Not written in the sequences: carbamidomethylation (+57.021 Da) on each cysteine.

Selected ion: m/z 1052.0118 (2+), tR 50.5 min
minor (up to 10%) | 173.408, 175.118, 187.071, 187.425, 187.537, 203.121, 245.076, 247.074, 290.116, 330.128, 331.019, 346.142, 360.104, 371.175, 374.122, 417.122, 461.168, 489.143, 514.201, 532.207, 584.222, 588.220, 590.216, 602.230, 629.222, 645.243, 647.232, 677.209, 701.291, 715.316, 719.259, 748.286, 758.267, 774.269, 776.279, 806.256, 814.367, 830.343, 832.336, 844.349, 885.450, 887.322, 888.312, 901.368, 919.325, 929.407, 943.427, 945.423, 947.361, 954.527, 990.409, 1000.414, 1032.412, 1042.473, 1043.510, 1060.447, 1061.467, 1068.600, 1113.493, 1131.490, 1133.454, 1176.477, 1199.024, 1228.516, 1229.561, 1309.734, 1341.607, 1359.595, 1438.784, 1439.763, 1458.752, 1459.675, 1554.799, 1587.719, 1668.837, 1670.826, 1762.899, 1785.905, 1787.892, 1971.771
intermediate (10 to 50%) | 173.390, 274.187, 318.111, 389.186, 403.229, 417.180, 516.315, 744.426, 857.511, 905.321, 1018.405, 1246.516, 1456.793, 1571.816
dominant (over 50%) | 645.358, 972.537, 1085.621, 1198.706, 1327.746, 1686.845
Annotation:
175.118 y1 +R
274.187 y2 +V
403.229 y3 +E
516.315 y4 +L
645.358 y5 +E
744.426 y6 +V
857.511 y7 +L
972.537 y8 +D
1085.621 y9 +L
1198.706 y10 +L
1327.746 y11 +E
1456.793 y12 +E
1571.816 y13 +D
1686.845 y14 +D
1785.905 y15 +V
187.071 b2 +AD
318.111 b3 +M
417.180 b4 +V
532.207 b5 +D
647.232 b6 +D
776.279 b7 +E
905.321 b8 +E
1018.405 b9 +L
1131.490 b10 +L
1246.516 b11 +D
1359.595 b12 +L
1587.719 b14 +VE
954.527 y8-H2O
1068.600 y9-NH3
1309.734 y11-H2O
1438.784 y12-H2O
1439.763 y12-NH3
1554.799 y13-NH3
1668.837 y14-H2O
514.201 b5-H2O
629.222 b6-H2O
758.267 b7-H2O
290.116 a3
389.186 a4
748.286 a7
990.409 a9
245.076 int DE
247.074 int DM
330.128 int VDD
346.142 int DMV
360.104 int DDE
374.122 int DEE
461.168 int DMVD
489.143 int DDEE
Sequence: ADMVDDEELLDLVELEVR
Estimated probability: 99%
Elemental formula: C89H147N21O35S | Backbone bonds with an ion: 16 of 17 | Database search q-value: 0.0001 | Neutral mass: 2102.009 Da | Stretches of unproven order: A1-D2

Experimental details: Source species: Ferrimicrobium acidiphilum DSM 19497. The sample: run type: fraction series; strain: DSM 19497; material: cells; fraction: basic reverse phase fraction 05. The peptides result from digestion with trypsin. For these measurements the instrument was Orbitrap Fusion and fragmentation was done by HCD.